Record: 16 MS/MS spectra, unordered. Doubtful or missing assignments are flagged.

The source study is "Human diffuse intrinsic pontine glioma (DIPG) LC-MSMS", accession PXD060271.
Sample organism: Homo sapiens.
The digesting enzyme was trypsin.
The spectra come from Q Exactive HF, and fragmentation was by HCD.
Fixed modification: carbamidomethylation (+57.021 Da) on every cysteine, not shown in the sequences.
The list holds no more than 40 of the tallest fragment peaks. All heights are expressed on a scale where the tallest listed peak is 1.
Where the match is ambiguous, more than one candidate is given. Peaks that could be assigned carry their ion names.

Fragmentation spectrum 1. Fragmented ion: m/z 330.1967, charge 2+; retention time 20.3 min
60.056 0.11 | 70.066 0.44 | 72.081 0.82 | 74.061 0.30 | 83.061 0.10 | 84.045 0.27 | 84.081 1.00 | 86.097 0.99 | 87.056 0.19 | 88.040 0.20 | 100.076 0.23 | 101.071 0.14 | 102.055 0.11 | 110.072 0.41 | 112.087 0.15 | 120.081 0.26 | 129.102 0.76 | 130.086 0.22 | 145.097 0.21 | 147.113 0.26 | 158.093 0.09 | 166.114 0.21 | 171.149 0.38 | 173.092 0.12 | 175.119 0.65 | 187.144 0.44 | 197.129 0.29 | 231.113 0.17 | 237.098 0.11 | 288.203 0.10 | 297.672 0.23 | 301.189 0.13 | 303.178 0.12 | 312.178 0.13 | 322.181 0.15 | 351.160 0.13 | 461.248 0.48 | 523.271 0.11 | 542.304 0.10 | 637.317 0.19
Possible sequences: unknown

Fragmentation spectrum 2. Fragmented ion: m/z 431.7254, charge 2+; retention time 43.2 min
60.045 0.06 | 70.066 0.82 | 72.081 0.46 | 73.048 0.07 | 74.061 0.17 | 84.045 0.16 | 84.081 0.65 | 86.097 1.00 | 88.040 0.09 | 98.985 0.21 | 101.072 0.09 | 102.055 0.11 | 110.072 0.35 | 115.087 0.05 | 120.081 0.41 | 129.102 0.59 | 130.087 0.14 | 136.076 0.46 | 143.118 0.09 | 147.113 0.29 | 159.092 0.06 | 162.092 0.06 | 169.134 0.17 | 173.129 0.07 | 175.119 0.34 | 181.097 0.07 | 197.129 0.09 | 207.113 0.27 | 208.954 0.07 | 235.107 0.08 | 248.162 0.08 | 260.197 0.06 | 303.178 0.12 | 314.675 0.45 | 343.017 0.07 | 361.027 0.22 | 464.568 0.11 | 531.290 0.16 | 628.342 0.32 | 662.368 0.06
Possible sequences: none found

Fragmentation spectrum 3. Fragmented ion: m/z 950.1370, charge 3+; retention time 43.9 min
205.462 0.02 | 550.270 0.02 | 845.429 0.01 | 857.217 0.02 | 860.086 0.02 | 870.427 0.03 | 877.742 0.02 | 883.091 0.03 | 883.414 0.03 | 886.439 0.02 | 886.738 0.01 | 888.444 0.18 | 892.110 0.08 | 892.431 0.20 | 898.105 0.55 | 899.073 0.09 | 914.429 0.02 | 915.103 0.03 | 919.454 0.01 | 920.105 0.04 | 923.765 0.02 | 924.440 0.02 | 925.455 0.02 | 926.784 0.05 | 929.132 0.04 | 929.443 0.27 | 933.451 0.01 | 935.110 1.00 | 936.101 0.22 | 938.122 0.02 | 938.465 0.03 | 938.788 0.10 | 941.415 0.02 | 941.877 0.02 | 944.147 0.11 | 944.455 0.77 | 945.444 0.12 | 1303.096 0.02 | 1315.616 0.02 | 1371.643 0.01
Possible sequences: not identified

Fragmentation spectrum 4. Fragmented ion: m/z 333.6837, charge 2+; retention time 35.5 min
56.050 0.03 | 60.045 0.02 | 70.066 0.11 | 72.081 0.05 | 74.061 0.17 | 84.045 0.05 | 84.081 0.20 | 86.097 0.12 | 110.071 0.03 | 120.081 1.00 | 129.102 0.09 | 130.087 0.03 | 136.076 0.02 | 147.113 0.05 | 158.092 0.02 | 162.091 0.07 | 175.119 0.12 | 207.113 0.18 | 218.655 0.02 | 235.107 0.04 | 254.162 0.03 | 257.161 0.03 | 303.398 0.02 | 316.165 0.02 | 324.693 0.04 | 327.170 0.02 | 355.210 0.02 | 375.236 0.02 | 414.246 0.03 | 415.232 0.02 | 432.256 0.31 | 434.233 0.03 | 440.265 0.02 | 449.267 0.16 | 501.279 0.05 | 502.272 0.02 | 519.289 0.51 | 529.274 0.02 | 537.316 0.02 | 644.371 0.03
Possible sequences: no peptide assigned

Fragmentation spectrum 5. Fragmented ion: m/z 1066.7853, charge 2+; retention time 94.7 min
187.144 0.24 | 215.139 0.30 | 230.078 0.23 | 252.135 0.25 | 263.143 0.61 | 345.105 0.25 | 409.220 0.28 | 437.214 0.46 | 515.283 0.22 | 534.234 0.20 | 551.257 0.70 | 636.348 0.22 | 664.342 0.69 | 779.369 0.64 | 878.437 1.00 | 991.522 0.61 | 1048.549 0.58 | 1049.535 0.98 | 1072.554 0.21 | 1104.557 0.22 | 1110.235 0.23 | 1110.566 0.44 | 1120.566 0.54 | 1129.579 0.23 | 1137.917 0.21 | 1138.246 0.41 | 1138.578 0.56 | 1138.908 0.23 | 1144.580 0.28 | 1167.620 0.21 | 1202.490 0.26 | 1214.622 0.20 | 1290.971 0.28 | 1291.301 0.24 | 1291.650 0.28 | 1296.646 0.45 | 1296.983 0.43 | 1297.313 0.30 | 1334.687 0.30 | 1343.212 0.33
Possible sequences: unidentified

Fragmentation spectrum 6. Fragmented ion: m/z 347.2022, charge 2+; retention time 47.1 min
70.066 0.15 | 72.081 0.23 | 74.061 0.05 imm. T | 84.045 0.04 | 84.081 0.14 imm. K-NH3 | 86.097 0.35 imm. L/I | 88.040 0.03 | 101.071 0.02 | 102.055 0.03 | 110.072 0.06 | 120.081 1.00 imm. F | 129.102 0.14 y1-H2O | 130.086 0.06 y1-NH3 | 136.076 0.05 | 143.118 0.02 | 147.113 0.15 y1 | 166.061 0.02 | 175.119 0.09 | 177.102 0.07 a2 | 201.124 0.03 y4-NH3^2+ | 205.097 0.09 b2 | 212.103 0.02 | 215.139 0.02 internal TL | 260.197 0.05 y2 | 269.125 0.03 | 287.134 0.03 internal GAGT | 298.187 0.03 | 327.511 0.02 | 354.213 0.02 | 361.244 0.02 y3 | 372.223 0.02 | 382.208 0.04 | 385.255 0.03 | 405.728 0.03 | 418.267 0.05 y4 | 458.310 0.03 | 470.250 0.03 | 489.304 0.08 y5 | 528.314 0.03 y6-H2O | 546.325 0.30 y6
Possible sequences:
1. FGAGTLK, 98%
Modifications: none
Monoisotopic mass: 692.3857 Da
Precursor mass error: +5.9 ppm
Taxon: Homo sapiens
Order taken from the database: none

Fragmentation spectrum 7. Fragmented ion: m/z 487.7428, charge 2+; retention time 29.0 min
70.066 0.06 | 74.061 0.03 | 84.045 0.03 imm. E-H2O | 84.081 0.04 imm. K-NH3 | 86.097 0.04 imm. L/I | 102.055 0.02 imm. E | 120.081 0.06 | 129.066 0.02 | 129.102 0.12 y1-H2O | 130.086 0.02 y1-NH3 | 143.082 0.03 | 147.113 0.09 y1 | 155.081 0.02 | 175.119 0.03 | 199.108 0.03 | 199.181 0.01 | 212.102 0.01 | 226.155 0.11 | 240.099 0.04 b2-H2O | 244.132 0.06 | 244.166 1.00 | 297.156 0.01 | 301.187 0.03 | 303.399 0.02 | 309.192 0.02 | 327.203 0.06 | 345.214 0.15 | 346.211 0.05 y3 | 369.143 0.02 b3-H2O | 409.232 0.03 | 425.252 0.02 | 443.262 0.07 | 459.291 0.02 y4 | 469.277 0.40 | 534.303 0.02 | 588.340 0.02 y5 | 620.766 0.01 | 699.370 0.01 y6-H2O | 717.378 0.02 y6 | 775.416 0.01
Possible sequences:
1. QEEELQAK, 90%
Modifications: none
Monoisotopic mass: 973.4716 Da
Precursor mass error: -0.6 ppm
Taxon: Homo sapiens
Order taken from the database: Q1-E2, Q6-A7

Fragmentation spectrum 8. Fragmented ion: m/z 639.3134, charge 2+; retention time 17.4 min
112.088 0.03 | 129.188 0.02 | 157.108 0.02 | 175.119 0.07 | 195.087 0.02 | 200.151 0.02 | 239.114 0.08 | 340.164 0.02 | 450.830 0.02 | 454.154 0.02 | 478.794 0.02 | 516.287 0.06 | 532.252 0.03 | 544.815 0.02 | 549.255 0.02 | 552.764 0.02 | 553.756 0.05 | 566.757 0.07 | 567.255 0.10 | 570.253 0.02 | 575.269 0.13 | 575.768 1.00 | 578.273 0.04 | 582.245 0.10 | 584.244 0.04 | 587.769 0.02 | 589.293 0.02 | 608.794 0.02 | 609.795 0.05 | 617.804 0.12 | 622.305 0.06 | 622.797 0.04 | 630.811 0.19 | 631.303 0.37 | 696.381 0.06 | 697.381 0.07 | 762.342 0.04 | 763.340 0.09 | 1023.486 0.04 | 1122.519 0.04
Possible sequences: no confident match

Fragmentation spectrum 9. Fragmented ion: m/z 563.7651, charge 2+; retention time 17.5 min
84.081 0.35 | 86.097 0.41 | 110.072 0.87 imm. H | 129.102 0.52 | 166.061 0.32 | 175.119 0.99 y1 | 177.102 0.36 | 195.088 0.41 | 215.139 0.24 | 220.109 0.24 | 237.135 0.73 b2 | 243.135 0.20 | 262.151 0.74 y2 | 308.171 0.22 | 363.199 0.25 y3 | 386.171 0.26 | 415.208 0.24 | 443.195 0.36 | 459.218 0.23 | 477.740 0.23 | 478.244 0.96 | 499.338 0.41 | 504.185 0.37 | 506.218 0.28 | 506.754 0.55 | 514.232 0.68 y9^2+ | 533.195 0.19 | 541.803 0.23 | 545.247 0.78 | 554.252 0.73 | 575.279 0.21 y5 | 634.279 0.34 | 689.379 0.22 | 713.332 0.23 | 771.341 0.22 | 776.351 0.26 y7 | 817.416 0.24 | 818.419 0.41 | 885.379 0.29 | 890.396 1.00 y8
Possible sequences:
1. VHNNSPDTSR, 95%
Modifications: none
Monoisotopic mass: 1125.5163 Da
Precursor mass error: -0.6 ppm
Taxon: Homo sapiens
Order taken from the database: N4-S5, P6-D7

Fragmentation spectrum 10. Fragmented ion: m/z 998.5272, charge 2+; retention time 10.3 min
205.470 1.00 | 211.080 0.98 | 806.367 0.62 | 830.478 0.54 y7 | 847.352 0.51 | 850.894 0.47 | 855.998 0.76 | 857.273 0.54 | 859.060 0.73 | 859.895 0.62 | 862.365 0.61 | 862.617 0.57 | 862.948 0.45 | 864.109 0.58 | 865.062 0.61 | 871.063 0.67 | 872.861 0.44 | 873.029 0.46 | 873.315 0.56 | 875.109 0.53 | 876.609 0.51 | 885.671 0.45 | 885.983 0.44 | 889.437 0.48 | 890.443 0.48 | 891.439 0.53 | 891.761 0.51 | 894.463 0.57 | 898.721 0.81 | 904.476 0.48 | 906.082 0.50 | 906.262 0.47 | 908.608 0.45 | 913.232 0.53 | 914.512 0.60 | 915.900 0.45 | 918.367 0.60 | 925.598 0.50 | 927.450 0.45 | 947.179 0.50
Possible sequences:
1. MFELTLRGMSEALVDKR, 25%

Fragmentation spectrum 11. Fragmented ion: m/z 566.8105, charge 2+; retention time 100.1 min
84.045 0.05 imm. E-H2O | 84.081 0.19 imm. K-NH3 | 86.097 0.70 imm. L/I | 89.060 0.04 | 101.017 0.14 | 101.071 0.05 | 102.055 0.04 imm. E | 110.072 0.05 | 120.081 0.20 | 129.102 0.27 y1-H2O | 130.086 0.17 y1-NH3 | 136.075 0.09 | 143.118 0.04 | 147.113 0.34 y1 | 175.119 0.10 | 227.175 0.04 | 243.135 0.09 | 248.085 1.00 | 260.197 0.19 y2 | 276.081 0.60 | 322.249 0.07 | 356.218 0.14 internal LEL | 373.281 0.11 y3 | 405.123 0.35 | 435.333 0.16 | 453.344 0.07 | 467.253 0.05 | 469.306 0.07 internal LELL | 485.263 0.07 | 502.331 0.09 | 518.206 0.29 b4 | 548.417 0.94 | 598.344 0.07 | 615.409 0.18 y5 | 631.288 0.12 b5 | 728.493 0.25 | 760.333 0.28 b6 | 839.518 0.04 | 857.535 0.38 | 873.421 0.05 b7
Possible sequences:
1. (+42.01)-MALCLELLK, 50%
2. (+42.01)-MACLLELLK, 30%

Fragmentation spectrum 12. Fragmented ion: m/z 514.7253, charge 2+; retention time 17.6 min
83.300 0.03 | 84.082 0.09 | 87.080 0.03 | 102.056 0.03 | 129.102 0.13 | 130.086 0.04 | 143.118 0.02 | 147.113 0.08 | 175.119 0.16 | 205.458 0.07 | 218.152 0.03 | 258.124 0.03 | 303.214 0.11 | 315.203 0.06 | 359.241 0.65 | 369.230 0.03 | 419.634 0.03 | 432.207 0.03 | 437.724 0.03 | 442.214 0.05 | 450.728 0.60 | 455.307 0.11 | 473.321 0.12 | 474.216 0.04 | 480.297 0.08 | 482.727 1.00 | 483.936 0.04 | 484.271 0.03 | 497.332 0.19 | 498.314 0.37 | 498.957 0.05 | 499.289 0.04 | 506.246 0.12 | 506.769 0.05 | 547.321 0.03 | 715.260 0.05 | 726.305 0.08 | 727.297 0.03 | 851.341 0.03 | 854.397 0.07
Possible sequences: unknown

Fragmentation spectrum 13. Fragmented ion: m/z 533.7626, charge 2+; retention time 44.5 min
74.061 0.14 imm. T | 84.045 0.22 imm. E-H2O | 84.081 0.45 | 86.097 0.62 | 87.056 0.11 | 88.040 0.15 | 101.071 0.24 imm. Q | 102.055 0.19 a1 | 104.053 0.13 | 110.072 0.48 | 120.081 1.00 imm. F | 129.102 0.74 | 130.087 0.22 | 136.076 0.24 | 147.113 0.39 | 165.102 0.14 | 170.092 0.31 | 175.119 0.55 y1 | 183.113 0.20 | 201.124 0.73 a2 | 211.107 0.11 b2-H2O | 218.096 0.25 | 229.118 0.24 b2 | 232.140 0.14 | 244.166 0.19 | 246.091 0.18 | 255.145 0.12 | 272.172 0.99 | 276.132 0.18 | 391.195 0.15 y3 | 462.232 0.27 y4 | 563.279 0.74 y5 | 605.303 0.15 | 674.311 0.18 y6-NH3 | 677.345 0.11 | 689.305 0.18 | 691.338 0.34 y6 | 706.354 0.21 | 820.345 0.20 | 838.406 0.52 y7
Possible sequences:
1. EVFQTASER, 98%
Modifications: none
Monoisotopic mass: 1065.5091 Da
Precursor mass error: +1.5 ppm
Taxon: Homo sapiens
Order taken from the database: E1-V2, S7-E8

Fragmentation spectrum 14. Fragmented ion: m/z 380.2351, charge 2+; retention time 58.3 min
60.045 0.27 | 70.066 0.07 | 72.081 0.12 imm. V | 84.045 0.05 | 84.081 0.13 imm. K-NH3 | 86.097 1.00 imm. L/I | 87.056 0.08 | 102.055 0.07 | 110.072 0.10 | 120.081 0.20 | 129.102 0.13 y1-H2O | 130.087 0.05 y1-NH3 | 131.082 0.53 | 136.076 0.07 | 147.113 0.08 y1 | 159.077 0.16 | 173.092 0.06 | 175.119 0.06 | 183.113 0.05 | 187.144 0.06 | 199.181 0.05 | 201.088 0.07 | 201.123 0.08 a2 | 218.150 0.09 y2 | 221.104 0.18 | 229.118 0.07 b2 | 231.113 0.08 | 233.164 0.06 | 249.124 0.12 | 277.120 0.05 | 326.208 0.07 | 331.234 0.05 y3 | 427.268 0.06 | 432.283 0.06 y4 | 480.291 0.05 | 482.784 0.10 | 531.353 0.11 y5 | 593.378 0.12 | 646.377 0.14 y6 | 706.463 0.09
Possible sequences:
1. LDVTLAK, 95%
Modifications: none
Monoisotopic mass: 758.4538 Da
Precursor mass error: +2.4 ppm
Taxon: Homo sapiens
Order taken from the database: none

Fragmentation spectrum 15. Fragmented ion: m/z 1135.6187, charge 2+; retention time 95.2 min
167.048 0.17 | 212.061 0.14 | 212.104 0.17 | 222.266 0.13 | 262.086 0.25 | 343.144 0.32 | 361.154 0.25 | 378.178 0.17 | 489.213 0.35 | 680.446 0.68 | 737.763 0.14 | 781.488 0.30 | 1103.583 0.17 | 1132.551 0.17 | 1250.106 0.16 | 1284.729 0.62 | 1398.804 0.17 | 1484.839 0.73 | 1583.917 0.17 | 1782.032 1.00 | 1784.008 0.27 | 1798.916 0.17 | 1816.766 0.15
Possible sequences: no reliable match

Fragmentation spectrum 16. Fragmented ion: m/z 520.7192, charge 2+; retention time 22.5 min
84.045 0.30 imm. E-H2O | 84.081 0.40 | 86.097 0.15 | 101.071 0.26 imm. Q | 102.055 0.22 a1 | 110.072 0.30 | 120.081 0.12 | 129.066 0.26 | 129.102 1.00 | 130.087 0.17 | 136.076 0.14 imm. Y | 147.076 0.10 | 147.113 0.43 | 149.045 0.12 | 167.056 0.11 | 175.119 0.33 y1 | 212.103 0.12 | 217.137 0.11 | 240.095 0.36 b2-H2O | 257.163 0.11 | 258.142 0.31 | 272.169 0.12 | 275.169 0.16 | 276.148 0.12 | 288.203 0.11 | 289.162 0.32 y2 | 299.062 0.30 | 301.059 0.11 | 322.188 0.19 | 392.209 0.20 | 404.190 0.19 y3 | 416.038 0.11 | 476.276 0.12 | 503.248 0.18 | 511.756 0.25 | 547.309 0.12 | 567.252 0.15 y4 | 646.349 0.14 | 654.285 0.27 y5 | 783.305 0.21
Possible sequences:
1. EQESYDNR, 90%
Modifications: none
Monoisotopic mass: 1039.4207 Da
Precursor mass error: +3.1 ppm
Taxon: Homo sapiens
Order taken from the database: E1-E3